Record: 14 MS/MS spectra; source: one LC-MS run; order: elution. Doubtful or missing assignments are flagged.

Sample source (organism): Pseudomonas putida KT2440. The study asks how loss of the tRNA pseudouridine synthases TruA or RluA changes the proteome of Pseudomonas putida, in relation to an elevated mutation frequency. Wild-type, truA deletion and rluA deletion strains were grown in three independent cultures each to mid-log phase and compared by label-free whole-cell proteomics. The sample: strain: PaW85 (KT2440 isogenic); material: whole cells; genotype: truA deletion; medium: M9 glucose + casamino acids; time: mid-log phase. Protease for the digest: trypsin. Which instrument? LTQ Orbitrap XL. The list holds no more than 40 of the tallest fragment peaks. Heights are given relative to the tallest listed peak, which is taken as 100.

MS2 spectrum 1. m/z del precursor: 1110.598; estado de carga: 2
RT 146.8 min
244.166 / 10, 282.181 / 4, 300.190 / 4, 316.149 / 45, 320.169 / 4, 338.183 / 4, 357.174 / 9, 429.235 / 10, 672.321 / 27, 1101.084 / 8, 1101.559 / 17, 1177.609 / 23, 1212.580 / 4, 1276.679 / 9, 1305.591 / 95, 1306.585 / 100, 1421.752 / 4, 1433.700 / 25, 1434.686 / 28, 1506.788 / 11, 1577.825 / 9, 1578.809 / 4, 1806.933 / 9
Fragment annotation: 282.181 [b3-18]; 300.190 [b3]; 1101.084 [parent-18^2+]; 1177.609 [y10]; 1276.679 [y11]; 1506.788 [y13]; 1577.825 [y14]; 1806.933 [y16]
Leading candidate: VVTITQATEVGTVYRPDELK isolated at M+1
Assignment confidence: 40%
Other possibilities: VVTLTQATEVGTVYRPDELK isolated at M+1 (40%); VVTITQATEVGSVYRPEELK isolated at M+1 (10%)

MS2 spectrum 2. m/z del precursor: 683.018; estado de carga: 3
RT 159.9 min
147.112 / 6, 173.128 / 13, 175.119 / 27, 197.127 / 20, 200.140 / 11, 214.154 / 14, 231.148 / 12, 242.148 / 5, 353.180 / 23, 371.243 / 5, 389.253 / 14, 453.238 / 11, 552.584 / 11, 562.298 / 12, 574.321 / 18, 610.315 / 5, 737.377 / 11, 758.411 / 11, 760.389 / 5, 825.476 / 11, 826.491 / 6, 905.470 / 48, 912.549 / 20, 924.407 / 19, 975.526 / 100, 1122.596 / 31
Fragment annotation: 147.112 [y1]; 200.140 [y2-18]; 214.154 [a2]; 242.148 [b2]; 353.180 [b3-17]; 453.238 [y9^2+]; 574.321 [y6]; 610.315 [y12^2+]; 737.377 [y7]; 905.470 [y9]
Leading candidate: QLQYFFKADPAYGEGIAK isolated at M+1
Assignment confidence: 90%

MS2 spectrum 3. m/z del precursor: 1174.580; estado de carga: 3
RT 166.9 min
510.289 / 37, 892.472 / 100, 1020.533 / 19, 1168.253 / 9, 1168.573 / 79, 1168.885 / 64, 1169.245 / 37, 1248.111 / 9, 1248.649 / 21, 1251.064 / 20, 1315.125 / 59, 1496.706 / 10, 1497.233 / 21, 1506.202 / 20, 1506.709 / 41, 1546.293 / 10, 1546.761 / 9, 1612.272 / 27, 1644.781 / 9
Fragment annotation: 510.289 [y4]; 892.472 [y8]; 1168.253 [parent-18^3+]; 1168.573 [parent-17^3+]; 1248.111 [y23^2+]; 1251.064 [b24^2+]; 1315.125 [b25^2+]; 1496.706 [y27^2+]; 1506.202 [b29^2+]; 1506.709 [b29^2+ isotope]
Leading candidate: GAAVMVC[+57.0215]SHLGRPTEGEFSAENSLKPVADYLSK isolated at M+1
Assignment confidence: 60%

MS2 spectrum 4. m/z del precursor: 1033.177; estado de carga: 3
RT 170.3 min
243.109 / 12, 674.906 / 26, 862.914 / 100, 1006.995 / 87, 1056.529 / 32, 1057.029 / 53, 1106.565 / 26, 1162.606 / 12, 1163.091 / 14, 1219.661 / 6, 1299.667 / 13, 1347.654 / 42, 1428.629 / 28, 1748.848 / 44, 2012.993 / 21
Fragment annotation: 243.109 [b3]; 1006.995 [y16^2+]; 1056.529 [y17^2+]; 1057.029 [y17^2+ isotope]; 1162.606 [y19^2+]; 2012.993 [y16]
Leading candidate: NAGADAC[+57.0215]LLVVPYYNKPTQEGLYQHFK isolated at M+1
Assignment confidence: 30%

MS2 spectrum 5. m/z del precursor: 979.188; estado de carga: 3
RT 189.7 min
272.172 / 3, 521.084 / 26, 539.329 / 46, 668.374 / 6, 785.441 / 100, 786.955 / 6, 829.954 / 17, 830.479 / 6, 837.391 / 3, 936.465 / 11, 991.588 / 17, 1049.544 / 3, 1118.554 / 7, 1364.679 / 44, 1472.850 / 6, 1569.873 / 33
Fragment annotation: 272.172 [y2]; 539.329 [y5]; 668.374 [y6]; 785.441 [y15^2+]; 837.391 [b10]; 936.465 [b11]; 991.588 [y9]; 1049.544 [b12]; 1118.554 [b13-18]; 1364.679 [b15]; 1472.850 [y14]; 1569.873 [y15]
Leading candidate: GGHLGGAATDVLSVEPPVNGNPLLEPGIPR isolated at M+2
Assignment confidence: 90%
From protein: Glycerate dehydrogenase (hprA, Q88PT6)
Taxon: Pseudomonas putida

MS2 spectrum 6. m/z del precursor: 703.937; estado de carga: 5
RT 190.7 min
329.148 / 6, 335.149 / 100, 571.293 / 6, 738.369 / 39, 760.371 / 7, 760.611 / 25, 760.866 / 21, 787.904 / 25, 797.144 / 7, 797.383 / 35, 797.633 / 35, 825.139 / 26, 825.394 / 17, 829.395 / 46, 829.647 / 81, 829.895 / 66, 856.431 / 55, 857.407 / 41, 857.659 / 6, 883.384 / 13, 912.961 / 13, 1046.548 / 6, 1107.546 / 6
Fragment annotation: 329.148 [b3]; 335.149 [y2]; 571.293 [y14^3+]; 738.369 [y12^2+]; 787.904 [y13^2+]; 856.431 [y14^2+]; 912.961 [y15^2+]
Leading candidate: AQEFTTYKDGQSAMMIHVLQGERELISDC[+57.0215]R isolated at M+2
Assignment confidence: 45%
Other possibilities: AQEFTTYKDGQSGM[+15.9949]MIHVLQGERELISDC[+57.0215]R (10%)
The evidence is split between these peptides.

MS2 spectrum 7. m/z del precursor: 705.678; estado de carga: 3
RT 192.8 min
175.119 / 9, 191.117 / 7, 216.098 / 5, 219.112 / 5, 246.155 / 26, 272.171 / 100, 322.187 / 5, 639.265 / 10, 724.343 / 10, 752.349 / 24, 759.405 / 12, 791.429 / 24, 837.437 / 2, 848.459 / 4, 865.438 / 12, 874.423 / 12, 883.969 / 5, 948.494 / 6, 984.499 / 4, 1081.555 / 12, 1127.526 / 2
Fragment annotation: 175.119 [y1]; 272.171 [y2]; 639.265 [b5]; 752.349 [b6]; 759.405 [y7]; 837.437 [a7]; 865.438 [b7]; 874.423 [y8]; 1127.526 [b9]
Leading candidate: MHQQNILFDLDGTLTDPR isolated at M+1
Assignment confidence: 90%
From protein: 5'-nucleotidase (PP_0094, Q88RN5)
Taxon: Pseudomonas putida

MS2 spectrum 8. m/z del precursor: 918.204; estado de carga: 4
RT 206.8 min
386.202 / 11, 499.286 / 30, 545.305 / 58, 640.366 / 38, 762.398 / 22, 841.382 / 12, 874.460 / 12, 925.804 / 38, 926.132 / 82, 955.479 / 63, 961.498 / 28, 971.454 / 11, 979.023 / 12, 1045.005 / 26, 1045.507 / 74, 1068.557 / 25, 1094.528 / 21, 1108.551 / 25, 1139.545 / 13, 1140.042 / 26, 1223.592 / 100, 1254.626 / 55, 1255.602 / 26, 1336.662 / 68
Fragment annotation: 640.366 [b6]; 971.454 [y18^2+]; 1045.005 [y19^2+]; 1045.507 [y19^2+ isotope]; 1094.528 [y20^2+]; 1254.626 [y12]
Leading candidate: ELGINLPNTSNAQQVFNTC[+57.0215]QALGGGNWDHSALIK isolated at M+2
Assignment confidence: 50%

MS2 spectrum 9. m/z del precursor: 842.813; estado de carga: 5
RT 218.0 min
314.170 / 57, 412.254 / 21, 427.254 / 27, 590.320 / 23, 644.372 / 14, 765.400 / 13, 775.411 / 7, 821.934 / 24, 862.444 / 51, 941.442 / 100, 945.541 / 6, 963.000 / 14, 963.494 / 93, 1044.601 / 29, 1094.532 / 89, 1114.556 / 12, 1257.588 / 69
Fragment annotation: 765.400 [b13^2+]; 821.934 [b14^2+]; 941.442 [y17^2+]; 963.000 [b17^2+]; 963.494 [b17^2+ isotope]
Leading candidate: LQQDTSIHWHGIILPANMDGVPGLSFHGIAPDGMYEYK isolated at M+2
Assignment confidence: 55%

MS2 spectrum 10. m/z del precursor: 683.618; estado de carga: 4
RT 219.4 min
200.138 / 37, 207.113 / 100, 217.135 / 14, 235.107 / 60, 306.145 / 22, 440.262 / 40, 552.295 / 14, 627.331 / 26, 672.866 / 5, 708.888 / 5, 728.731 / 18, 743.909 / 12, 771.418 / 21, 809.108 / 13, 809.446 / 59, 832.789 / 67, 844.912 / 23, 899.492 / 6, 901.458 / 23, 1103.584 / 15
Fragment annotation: 200.138 [internal KA]; 207.113 [a2]; 235.107 [b2]; 306.145 [b3]; 552.295 [y10^2+]; 672.866 [y12^2+]; 743.909 [y14^2+]; 771.418 [y21^3+]; 809.108 [y22^3+]; 809.446 [y22^3+ isotope]; 832.789 [y23^3+]; 899.492 [y8]; 1103.584 [y10]
Leading candidate: AYAIELRDQALAALQGFGEKAEPLR isolated at M+1
Assignment confidence: 90%
From protein: Farnesyl diphosphate synthase (ispA, Q88QG6)
Taxon: Pseudomonas putida

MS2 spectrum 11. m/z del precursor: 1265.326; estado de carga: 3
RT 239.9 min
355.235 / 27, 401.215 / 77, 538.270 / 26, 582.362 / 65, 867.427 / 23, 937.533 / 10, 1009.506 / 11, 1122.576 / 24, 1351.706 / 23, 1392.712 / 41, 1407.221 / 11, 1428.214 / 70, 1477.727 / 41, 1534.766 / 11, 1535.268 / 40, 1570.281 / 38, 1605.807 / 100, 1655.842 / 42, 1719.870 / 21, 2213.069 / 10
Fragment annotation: 355.235 [b3]; 401.215 [y3]; 538.270 [y4]; 582.362 [b5]; 867.427 [y7]; 937.533 [b9]; 1009.506 [y9]; 1122.576 [y10]; 1351.706 [y12]; 1392.712 [y26^2+]; 1428.214 [y27^2+]; 1477.727 [y28^2+]; 1534.766 [y29^2+]; 1535.268 [y29^2+ isotope]; 1570.281 [y30^2+]; 1605.807 [y31^2+]; 1719.870 [y16-18]
Leading candidate: ILQQVAANVAADC[+57.0215]LIATNTSSLSVTQLAASIEHPER isolated at M+2
Assignment confidence: 90%
From protein: 3-hydroxybutyryl-CoA dehydrogenase (hbd, Q88GG9)
Taxon: Pseudomonas putida

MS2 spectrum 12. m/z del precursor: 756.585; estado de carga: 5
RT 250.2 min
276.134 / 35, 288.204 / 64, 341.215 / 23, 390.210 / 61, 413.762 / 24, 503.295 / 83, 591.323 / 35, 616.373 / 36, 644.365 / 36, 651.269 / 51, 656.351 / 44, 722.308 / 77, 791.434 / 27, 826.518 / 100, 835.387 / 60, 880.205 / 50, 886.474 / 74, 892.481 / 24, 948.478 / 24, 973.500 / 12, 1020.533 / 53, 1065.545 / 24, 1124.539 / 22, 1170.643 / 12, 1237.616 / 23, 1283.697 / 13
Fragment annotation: 651.269 [y5]; 722.308 [y6]; 835.387 [y7]; 948.478 [y8]; 1065.545 [b9]
Leading candidate: TLC[+57.0215]QHLLAQPSPFTNAVHLATQAQEALLAC[+57.0215]GMQR isolated at M+3
Assignment confidence: 55%

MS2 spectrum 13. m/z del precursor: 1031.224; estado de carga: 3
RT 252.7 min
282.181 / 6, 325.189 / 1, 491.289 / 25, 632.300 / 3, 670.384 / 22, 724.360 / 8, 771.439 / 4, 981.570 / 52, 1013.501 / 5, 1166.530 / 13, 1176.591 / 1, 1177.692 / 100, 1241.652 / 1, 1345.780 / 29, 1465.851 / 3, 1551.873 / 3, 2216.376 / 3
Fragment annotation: 282.181 [internal PLA]; 491.289 [y9^2+]; 670.384 [y6]; 771.439 [y7]; 981.570 [y9]; 1166.530 [b11]; 1177.692 [y11]; 1345.780 [y13]
Leading candidate: EGLGSTFTLEMPLALANPAPVPLTPPTTVR isolated at M+1
Assignment confidence: 60%

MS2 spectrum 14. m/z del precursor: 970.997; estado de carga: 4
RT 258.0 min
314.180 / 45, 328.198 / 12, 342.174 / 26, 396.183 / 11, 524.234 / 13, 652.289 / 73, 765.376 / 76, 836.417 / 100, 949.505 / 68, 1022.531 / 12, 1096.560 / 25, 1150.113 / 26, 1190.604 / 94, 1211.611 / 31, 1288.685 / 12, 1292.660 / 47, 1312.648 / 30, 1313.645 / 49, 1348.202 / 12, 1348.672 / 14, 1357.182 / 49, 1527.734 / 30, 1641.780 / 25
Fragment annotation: 314.180 [a4]; 342.174 [b4]; 396.183 [b5-17]; 524.234 [y4]; 652.289 [y5]; 765.376 [y6]; 836.417 [y7]; 949.505 [y8]; 1096.560 [y9]; 1211.611 [y10]; 1312.648 [y11]; 1313.645 [y24^2+]; 1527.734 [y13]; 1641.780 [y14]
Leading candidate: AGNVAAEGAIAVKTDGTSAVLLEVNSQTDFLALQDDFK isolated at M+2
Assignment confidence: 85%
From protein: Elongation factor Ts (tsf, Q88MH9)
Taxon: Pseudomonas putida